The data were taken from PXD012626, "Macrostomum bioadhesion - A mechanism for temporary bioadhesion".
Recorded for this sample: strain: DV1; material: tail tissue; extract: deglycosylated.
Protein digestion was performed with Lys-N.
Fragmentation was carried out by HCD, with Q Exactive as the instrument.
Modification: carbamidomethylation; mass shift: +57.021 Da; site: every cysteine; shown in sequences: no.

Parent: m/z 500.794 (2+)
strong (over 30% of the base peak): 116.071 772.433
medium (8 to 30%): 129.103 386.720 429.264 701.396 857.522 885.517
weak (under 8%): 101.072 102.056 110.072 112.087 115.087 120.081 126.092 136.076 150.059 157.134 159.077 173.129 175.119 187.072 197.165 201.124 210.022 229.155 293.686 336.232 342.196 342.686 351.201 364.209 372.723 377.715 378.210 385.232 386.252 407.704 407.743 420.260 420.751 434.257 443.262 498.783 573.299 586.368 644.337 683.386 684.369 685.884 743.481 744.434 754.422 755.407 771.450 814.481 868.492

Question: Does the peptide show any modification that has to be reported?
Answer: No modification to report.

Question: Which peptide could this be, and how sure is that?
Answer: KTRTVDALP, probability 0.99

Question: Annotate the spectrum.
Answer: 112.09 immonium R-17, 116.07 y1, 159.08 DA-28 internal, 173.13 TV-28 internal, 187.07 DA internal, 201.12 TV internal, 229.16 y2, 293.69 b5^2, 342.20 b6-18^2, 342.69 b6-17^2, 351.20 b6^2, 377.72 b7-18^2, 378.21 b7-17^2, 386.25 b3, 386.72 b7^2, 434.26 b8-18^2, 443.26 b8^2, 586.37 b5, 683.39 b6-18, 684.37 b6-17, 701.40 b6, 744.43 a7, 754.42 b7-18, 755.41 b7-17, 772.43 b7, 857.52 a8, 868.49 b8-17, 885.52 b8

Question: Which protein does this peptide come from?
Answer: Glutamine synthetase (A0A1I8GI57), residues 42 to 50; the same sequence is also encoded elsewhere (other genes: 1).

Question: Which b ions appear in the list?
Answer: b3, b5, b6, b7 and b8.